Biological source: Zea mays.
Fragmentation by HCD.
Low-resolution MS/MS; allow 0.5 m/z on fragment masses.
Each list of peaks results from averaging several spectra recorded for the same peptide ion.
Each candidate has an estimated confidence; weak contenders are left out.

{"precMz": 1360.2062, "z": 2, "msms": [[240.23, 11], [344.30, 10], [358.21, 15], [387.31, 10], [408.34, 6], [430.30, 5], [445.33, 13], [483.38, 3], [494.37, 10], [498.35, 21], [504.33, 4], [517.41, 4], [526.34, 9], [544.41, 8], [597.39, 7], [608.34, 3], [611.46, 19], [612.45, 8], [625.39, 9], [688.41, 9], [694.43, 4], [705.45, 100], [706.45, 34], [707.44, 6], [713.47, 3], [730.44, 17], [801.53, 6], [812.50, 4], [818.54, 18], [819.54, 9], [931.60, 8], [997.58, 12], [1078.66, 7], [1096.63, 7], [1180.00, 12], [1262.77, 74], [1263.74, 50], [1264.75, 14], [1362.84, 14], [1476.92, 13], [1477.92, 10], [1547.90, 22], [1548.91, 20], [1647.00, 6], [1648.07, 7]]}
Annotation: 608.34 is y5, 705.45 is y6 +P, 818.54 is y7 +L, 931.60 is y8 +L, 1078.66 is y9 +F, 1262.77 is y11 +PS, 1476.92 is y13 +DV, 1547.90 is y14 +A, 1647.00 is y15 +V, 997.58 is y18++ +EMS, 1180.00 is y22++, 504.33 is y4-NH3, 688.41 is y6-NH3, 801.53 is y7-NH3, 344.30 is b3-H2O, 498.35 is b5-H2O, 611.46 is b6-H2O, 706.45 is y6 13C, 819.54 is y7 13C, 1263.74 is y11 13C, 1477.92 is y13 13C, 1548.91 is y14 13C, 1648.07 is y15 13C
Best candidate: FTLPGLPEMSVADVPSFLLPSNPYK, probability 0.90
Share of listed intensity explained: 72% | Cleavages seen: 11 of 24